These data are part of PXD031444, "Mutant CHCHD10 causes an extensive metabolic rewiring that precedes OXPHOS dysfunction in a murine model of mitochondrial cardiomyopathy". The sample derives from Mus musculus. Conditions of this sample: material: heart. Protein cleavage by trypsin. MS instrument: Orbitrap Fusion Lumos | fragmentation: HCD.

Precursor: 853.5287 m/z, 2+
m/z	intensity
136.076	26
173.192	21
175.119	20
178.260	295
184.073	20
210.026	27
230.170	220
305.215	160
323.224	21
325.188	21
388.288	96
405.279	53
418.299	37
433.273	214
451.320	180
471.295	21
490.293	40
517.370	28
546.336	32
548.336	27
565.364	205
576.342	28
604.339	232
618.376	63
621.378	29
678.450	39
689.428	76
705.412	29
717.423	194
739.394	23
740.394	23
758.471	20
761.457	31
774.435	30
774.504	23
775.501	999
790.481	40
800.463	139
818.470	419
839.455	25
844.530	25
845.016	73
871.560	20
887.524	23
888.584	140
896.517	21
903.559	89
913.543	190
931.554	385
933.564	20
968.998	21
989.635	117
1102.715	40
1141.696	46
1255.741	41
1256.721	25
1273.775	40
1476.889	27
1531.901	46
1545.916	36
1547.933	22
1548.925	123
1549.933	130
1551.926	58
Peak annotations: {"y1 +K(tmtpro)": 451.320, "y2 +N": 565.364, "y3 +L": 678.450, "y4 +P": 775.501, "y5 +L": 888.584, "y6 +T": 989.635, "y7 +L": 1102.715, "y9 +GN": 1273.775, "b1 +(tmtpro)-Q": 433.273, "b2 +G": 490.293, "b3 +N": 604.339, "b4 +L": 717.423, "b5 +T": 818.470, "b6 +L": 931.554, "b8 +PL": 1141.696, "b9 +N": 1255.741, "y2-17": 548.336, "y4-17": 758.471, "y5-17": 871.560, "b5-18": 800.463, "b6-18": 913.543, "a1": 405.279, "a3": 576.342, "a4": 689.428, "a5": 790.481, "a6": 903.559, "precursor-18(2+)": 844.530, "precursor-17(2+)": 845.016, "internal-PLN": 325.188, "tag ion": 305.215}
Likeliest peptide: (tmtpro)-QGNLTLPLNK(tmtpro), probability 99%
Elemental formula: C64[13C]14H134N16[15N]4O21 | Calculated mass: 1705.0384 Da | Intensity explained: 72% | Cleavages seen: 9 of 9 | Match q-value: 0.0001 | Protein match: NAD kinase 2, mitochondrial (Nadk2, Q8C5H8) | Residues: 351-360 | Order not fixed by the main ion series: none